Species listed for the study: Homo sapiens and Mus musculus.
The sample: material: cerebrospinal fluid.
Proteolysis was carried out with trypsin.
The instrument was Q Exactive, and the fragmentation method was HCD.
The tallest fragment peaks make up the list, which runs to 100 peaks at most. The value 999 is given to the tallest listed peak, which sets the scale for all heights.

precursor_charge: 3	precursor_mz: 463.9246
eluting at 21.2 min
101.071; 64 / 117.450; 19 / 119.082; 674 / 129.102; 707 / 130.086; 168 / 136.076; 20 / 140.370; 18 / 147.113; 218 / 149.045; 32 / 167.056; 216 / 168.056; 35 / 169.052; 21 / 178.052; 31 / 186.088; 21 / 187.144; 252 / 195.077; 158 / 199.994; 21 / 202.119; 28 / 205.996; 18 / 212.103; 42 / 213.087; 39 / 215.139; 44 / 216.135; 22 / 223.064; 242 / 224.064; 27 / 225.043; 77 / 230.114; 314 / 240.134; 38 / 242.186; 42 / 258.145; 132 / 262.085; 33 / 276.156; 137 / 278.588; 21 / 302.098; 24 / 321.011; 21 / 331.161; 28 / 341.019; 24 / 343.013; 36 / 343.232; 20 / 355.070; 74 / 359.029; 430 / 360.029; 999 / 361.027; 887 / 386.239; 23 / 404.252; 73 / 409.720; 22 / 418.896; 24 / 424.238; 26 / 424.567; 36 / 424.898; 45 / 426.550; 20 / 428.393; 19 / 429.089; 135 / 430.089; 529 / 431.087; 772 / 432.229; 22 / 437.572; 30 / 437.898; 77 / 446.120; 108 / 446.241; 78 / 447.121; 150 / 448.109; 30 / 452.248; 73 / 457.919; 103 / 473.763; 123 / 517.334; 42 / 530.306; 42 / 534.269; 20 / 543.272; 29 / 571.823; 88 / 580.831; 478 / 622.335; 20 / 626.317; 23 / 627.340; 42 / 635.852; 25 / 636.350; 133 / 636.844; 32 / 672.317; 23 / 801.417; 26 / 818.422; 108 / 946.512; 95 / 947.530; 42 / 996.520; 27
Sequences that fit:
1. TQTLKDE[Carbamidomethyl]LKEK 0.50
2. TQTLKD[Carbamidomethyl]ELKEK 0.25
Neutral mass: 1388.752 Da
Matched peaks for the first candidate:
101.071 → immonium Q
129.102 → y1-H2O
130.086 → y1-NH3
147.113 → y1
202.119 → a2
212.103 → b2-H2O
213.087 → b2-NH3
230.114 → b2
258.145 → y2-H2O
276.156 → y2
331.161 → b3
343.232 → internal TLK
386.239 → y3-H2O
404.252 → y3
409.720 → y6 2+
457.919 → p-H2O 3+
473.763 → y7 2+
517.334 → y4
530.306 → y8 2+
571.823 → y9-H2O 2+
580.831 → y9 2+
622.335 → b10 2+
635.852 → y10-H2O 2+
636.350 → y10-NH3 2+
818.422 → y6
946.512 → y7